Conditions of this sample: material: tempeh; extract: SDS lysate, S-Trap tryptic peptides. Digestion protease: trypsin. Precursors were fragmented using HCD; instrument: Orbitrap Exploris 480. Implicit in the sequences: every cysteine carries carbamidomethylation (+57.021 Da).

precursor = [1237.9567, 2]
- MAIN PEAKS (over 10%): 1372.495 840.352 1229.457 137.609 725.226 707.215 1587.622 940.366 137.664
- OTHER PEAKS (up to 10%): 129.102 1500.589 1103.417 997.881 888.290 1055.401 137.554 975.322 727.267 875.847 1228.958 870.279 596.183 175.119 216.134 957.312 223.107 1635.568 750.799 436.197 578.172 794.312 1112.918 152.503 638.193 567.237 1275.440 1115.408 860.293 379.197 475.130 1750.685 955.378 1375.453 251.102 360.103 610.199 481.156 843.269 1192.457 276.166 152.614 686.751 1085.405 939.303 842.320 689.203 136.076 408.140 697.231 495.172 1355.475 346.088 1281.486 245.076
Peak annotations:
y1 175.119
y2 276.166
y3 436.197
y4 567.237
y5 727.267
y6 840.352
y7 955.378
y8 1115.408
y9 1275.440
y10 1372.495
y10(2+) 686.751
y11 1500.589
y11(2+) 750.799
y12 1587.622
y12(2+) 794.312
y13 1750.685
y13(2+) 875.847
y14(2+) 940.366
y15(2+) 997.881
y16(2+) 1055.401
b2 251.102
b4 481.156
b5 596.183
b6 725.226
b7 888.290
b8 975.322
b9 1103.417
b13 1635.568
y10-NH3 1355.475
b5-H2O 578.172
b6-H2O 707.215
b7-H2O 870.279
b8-H2O 957.312
b9-H2O 1085.405
a2 223.107
a6 697.231
a7 860.293
p-H2O(2+) 1228.958
internal-SK 216.134
internal-DE 245.076
internal-DDD 346.088
internal-DDE 360.103
internal-YSK 379.197
internal-DEY 408.140
internal-DDDE 475.130
internal-DEYS 495.172
imm. Y 136.076
p-H2O(2+) iso1 1229.457
Likeliest peptide: SYDDDEYSKPCCDLCMCTR [secure]
Modified residues: only the fixed ones | Elemental formula: C97H147N27O39S5 | Theoretical neutral mass: 2473.8953 Da | Explained intensity: 83% | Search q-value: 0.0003 | Termini: one end was not made by the enzyme